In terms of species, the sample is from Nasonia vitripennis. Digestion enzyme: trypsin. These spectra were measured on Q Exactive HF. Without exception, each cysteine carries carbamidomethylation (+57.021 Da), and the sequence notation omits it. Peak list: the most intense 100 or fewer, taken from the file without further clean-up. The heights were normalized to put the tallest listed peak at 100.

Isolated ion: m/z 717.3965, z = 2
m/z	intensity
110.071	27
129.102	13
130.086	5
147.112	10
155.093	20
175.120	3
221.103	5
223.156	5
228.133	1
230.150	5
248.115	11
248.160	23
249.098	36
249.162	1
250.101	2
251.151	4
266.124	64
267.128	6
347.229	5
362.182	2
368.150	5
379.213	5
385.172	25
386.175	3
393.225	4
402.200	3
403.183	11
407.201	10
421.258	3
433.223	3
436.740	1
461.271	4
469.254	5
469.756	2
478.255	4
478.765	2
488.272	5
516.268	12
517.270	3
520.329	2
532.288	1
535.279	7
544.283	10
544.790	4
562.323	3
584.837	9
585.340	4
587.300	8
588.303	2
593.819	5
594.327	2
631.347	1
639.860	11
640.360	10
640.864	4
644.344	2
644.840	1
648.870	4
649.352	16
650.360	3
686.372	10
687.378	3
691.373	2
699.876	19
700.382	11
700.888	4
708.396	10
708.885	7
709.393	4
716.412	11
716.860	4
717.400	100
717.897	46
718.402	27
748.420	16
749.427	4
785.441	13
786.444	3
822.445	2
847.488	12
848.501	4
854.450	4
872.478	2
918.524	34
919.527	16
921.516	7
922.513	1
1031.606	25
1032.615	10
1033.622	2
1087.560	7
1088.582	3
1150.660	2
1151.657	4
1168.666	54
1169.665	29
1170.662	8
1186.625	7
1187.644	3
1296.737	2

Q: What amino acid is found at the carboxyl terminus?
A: Residue: lysine (K).

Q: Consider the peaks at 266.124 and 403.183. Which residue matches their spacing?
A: Difference 137.059, in line with histidine (H) (residue mass 137.059).

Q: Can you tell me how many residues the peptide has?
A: The peptide is 13 residues long.

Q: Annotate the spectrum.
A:
m/z 147.112: y1 +K
m/z 248.160: y2 +T
m/z 347.229: y3 +V
m/z 461.271: y4 +N
m/z 562.323: y5 +T
m/z 649.352: y6 +S
m/z 748.420: y7 +V
m/z 847.488: y8 +V
m/z 918.524: y9 +A
m/z 1031.606: y10 +I
m/z 1168.666: y11 +H
m/z 584.837: y11++
m/z 1296.737: y12 +Q
m/z 648.870: y12++
m/z 266.124: b2 +HQ
m/z 403.183: b3 +H
m/z 516.268: b4 +I
m/z 587.300: b5 +A
m/z 686.372: b6 +V
m/z 785.441: b7 +V
m/z 393.225: b7++
m/z 872.478: b8 +S
m/z 436.740: b8++
m/z 1087.560: b10 +TN
m/z 544.283: b10++
m/z 1186.625: b11 +V
m/z 593.819: b11++
m/z 644.344: b12++ +T
m/z 129.102: y1-H2O
m/z 130.086: y1-NH3
m/z 230.150: y2-H2O
m/z 631.347: y6-H2O
m/z 1150.660: y11-H2O
m/z 639.860: y12-H2O++
m/z 248.115: b2-H2O
m/z 249.098: b2-NH3
m/z 385.172: b3-H2O
m/z 478.255: b9-H2O++
m/z 535.279: b10-H2O++
m/z 488.272: a4
m/z 708.396: prec-H2O++
m/z 708.885: prec-NH3++
m/z 717.400: prec++
m/z 223.156: int HI-CO
m/z 251.151: int HI
m/z 402.200: int VSTN
m/z 421.258: int HIAV
m/z 110.071: Imm-H
m/z 249.162: y2 13C
m/z 250.101: b2-NH3 13C
m/z 267.128: b2 13C
m/z 386.175: b3-H2O 13C
m/z 517.270: b4 13C
m/z 544.790: b10++ 13C
m/z 585.340: y11++ 13C
m/z 588.303: b5 13C
m/z 640.360: y12-H2O++ 13C
m/z 640.864: y12-H2O++ 13C2
m/z 644.840: b12++ 13C
m/z 650.360: y6 13C
m/z 687.378: b6 13C
m/z 709.393: prec-NH3++ 13C
m/z 717.897: prec++ 13C
m/z 718.402: prec++ 13C2
m/z 749.427: y7 13C
m/z 786.444: b7 13C
m/z 919.527: y9 13C
m/z 1032.615: y10 13C
m/z 1033.622: y10 13C2
m/z 1169.665: y11 13C
m/z 1170.662: y11 13C2

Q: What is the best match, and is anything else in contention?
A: HQHIAVVSTNVTK
Reliability: 0.99

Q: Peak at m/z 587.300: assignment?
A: For m/z 587.300, the assignment is b5: the first 5 residues (HQHIA), charge 1+.

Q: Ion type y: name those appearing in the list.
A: y1, y2, y3, y4, y5, y6, y7, y8, y9, y10, y11 and y12.

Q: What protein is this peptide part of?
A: Protein ROP (100119538, A0A7M7LJ98), residues 293 to 305.